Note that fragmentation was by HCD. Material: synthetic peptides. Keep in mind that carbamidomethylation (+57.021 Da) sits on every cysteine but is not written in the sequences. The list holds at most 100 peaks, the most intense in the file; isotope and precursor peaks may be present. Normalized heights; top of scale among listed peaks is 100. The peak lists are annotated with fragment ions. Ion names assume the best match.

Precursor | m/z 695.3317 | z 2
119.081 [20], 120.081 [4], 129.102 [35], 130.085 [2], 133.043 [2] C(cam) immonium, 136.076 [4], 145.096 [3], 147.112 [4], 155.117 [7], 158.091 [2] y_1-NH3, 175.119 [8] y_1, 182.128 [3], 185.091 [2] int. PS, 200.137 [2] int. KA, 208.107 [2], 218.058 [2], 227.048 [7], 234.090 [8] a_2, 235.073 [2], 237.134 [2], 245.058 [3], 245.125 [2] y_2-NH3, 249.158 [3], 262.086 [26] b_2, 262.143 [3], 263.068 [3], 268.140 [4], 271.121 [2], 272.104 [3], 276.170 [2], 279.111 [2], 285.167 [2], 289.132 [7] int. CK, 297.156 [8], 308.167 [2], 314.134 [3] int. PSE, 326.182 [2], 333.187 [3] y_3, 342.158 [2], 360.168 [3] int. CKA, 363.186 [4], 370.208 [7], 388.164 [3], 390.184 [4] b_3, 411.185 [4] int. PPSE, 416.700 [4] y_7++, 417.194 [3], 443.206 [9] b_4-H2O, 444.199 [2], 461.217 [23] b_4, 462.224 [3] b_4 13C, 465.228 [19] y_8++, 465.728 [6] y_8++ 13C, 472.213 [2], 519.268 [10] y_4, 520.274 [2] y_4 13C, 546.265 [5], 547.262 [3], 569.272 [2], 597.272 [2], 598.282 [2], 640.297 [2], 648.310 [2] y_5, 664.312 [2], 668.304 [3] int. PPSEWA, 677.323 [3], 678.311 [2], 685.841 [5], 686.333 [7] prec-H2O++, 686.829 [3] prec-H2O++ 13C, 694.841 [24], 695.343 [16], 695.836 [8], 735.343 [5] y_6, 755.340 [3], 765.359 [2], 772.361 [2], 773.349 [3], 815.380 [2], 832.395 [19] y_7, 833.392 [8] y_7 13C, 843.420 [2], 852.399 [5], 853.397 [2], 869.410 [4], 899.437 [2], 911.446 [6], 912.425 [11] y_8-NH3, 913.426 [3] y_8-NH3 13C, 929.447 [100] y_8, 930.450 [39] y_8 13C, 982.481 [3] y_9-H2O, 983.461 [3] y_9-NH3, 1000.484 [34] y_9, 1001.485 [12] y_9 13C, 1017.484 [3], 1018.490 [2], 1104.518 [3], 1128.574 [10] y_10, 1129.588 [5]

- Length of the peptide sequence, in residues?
  It contains 12 residues.

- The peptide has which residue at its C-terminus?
  Residue: arginine (R).

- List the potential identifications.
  {"TCKAPPSEWASR": "almost certain, 99%"}

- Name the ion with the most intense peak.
  That's y_8 at m/z 929.447, in other words the last 8 residues (PPSEWASR), charge 1+.